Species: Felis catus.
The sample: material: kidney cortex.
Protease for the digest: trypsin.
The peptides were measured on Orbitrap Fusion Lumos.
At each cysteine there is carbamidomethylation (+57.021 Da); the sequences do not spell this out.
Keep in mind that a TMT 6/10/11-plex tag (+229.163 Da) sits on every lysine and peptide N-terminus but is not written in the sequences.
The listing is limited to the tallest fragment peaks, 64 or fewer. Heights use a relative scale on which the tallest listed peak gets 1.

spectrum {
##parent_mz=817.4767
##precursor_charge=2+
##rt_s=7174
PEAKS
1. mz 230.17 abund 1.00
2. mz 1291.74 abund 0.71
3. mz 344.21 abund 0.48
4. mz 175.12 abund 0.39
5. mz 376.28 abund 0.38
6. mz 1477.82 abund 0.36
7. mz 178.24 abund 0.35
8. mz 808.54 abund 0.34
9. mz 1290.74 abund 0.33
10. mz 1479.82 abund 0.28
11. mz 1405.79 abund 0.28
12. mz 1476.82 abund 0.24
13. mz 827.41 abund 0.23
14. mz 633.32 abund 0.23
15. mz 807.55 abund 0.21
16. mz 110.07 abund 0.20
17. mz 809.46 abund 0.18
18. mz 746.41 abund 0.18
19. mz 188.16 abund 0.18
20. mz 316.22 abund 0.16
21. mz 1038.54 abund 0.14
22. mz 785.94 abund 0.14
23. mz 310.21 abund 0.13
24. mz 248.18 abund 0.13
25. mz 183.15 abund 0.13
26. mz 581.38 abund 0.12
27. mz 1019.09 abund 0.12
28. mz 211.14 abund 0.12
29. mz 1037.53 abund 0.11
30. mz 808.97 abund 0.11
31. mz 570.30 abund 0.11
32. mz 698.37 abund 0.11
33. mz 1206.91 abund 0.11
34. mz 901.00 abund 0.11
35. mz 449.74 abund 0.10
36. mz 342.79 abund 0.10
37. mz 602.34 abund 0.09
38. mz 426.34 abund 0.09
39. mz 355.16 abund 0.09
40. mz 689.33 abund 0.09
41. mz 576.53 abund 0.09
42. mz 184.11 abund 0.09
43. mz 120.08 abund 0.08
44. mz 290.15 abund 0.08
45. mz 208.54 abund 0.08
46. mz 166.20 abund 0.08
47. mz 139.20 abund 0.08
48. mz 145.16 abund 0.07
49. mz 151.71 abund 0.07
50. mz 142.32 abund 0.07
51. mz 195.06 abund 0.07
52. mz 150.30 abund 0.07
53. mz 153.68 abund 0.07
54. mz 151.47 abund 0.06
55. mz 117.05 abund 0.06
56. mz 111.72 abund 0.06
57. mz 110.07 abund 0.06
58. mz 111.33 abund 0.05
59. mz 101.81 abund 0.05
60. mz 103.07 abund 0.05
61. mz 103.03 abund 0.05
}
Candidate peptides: {"NPEQEPIPLVLR": "99%"}
Modifications: only the fixed ones
Calculated mass: 1632.9402 Da
Share of listed intensity explained: 35%
Backbone bonds with an ion: 6 of 11
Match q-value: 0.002
Annotation: 175.12: y1 | 807.55: y7 | 1290.74: y11 | 344.21: b1 | 570.30: b3 | 698.37: b4 | 827.41: b5 | 1037.53: b7 | 316.22: a1 | 808.97: precursor-NH3 2+ | 310.21: int(PLV) | 355.16: int(PEQ) | 230.17: cleaved tag | 1038.54: b7 isotope